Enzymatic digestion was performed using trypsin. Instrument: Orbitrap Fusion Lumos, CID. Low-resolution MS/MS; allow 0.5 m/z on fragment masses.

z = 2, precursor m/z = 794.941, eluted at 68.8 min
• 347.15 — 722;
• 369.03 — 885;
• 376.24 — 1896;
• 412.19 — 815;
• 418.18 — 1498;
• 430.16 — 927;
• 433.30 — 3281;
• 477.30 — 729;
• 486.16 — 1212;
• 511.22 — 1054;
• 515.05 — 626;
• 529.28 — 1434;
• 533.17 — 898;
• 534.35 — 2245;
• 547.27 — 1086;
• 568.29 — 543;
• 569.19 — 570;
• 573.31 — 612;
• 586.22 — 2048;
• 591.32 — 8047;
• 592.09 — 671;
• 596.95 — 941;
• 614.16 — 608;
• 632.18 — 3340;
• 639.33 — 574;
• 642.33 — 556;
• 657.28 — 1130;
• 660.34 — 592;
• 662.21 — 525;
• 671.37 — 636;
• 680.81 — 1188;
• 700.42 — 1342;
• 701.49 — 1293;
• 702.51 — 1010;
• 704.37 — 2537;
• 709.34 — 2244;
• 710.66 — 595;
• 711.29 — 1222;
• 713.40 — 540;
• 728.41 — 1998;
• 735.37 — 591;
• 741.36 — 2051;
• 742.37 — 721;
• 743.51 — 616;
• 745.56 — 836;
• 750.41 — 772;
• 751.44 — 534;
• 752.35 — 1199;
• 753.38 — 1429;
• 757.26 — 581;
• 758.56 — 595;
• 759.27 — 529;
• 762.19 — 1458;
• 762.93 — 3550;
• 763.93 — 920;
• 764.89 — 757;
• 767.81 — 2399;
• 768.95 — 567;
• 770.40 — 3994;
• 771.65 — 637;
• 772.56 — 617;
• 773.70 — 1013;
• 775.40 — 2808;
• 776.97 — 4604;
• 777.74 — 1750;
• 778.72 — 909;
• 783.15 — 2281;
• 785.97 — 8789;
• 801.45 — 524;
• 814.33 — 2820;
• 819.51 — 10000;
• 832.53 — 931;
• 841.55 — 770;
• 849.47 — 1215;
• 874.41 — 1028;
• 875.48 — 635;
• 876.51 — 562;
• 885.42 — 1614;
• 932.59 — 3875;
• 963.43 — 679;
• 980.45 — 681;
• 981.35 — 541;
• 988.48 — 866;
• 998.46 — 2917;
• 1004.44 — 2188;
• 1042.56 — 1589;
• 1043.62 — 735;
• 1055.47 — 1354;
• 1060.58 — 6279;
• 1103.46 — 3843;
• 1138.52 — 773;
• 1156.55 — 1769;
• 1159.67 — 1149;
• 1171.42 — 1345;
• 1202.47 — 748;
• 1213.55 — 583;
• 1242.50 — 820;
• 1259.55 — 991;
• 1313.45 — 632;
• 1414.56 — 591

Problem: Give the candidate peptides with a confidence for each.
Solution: VNDTVQIDLGTGK(tmt), very high, 99%

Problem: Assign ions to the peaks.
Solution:
376.24 → y_1
433.30 → y_2
534.35 → y_3
591.32 → y_4
704.37 → y_5
819.51 → y_6
932.59 → y_7
1060.58 → y_8
1159.67 → y_9
745.56 → y_12++
430.16 → b_4
529.28 → b_5
657.28 → b_6
770.40 → b_7
885.42 → b_8
998.46 → b_9
1055.47 → b_10
1156.55 → b_11
1213.55 → b_12
573.31 → y_4-H2O
801.45 → y_6-H2O
1042.56 → y_8-H2O
412.19 → b_4-H2O
511.22 → b_5-H2O
639.33 → b_6-H2O
752.35 → b_7-H2O
753.38 → b_7-NH3
980.45 → b_9-H2O
1138.52 → b_11-H2O
785.97 → precursor-H2O++
981.35 → b_9-H2O 13C

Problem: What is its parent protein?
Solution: Small ribosomal subunit protein eS4, Y isoform 1 (RPS4Y1, P22090), residues 156 to 168 (other genes whose proteins hold it: 1).

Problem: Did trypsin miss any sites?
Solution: Missed sites: 0.

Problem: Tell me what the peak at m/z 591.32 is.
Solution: That's y_4 at m/z 591.32, in other words the last 4 residues (GTGK), charge 1+.